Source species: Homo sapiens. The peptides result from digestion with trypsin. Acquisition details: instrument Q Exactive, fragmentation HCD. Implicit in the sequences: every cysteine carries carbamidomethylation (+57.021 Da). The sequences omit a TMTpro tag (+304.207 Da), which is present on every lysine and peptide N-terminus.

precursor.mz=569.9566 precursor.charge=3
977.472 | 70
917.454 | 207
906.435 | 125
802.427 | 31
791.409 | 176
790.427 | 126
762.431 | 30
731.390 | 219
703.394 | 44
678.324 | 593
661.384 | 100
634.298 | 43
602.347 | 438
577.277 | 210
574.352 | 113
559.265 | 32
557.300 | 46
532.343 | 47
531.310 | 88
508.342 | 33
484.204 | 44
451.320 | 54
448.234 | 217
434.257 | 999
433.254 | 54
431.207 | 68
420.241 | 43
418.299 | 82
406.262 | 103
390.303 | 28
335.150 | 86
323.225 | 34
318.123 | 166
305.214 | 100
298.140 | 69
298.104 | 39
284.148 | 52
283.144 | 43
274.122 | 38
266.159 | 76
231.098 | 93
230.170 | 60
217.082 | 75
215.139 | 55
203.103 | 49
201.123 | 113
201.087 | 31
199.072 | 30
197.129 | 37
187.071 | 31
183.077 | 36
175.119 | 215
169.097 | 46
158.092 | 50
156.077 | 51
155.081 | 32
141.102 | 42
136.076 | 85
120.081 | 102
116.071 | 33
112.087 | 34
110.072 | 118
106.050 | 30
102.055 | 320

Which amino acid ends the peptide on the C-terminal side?
Arginine, symbol R.

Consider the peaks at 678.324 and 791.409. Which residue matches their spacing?
It works out to 113.085, which fits leucine or isoleucine (L/I) (residue mass 113.084).

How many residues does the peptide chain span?
12 residues long.

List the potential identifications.
EPAEADITELCR
Confidence: firm

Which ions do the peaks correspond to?
434.257: b1
678.324: y5
602.347: b3
102.055: immonium E
731.390: b4
448.234: y3
175.119: y1
577.277: y4
917.454: b6
791.409: y6
318.123: y2-NH3
906.435: y7
574.352: a3
406.262: a1
305.214: whole tag
231.098: TE internal
531.310: b2
335.150: y2
977.472: y8
298.140: PAE internal
431.207: y3-NH3
215.139: IT internal
158.092: y1-NH3
203.103: TE-CO internal
169.097: PA internal
703.394: a4
484.204: PAEAD internal
141.102: PA-CO internal
274.122: LC internal
197.129: IT-H2O internal
183.077: AE-H2O internal
112.087: immonium R-NH3
559.265: y4-H2O
201.087: AE internal
802.427: b5
187.071: AD internal

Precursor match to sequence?
The theoretical m/z is 569.9563, which gives an error of +0.6 ppm.

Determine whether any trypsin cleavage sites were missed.
Zero.

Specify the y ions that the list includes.
y1, y2, y3, y4, y5, y6, y7 and y8.